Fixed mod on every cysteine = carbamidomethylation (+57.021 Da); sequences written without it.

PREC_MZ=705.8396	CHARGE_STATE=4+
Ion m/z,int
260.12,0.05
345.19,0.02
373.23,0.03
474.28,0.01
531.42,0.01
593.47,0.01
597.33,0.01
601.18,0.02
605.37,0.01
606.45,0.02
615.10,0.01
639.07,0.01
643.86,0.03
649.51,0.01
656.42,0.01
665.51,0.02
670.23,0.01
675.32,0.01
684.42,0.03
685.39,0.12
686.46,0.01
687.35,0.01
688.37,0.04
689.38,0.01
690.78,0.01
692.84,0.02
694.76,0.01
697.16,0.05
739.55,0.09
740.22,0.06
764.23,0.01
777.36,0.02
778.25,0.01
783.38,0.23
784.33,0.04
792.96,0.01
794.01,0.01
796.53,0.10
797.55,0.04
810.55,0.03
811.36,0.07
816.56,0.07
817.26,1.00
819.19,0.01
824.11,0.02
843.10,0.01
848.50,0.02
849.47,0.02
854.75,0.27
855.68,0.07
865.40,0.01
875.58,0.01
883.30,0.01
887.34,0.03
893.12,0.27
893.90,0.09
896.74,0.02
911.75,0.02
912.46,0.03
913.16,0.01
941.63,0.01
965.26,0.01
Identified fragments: 684.42 = y6; 796.53 = y14 2+; 896.74 = y16 2+ +SI; 739.55 = y19 3+ +TWH; 854.75 = y22 3+ +ITM; 893.12 = y23 3+ +D; 260.12 = b3 +SGD; 373.23 = b4 +I; 697.16 = b12 2+; 345.19 = a4; 783.38 = y7 or y20 3+
Plausible peptides:
- SGDITMTWHSIYQDLMSAVSVVHDK - 99%
Explained intensity: 34% | Bond coverage: 8 of 24 | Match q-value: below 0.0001 | Neutral mass: 2819.329 Da

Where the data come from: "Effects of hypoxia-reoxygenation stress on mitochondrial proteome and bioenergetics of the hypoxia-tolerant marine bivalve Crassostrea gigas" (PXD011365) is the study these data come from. Origin (species): Magallana gigas. Sample details: material: gill mitochondria; extract: phosphoprotein-enriched mitochondrial proteins. Digested with trypsin. Fragment tolerance: 0.5 m/z.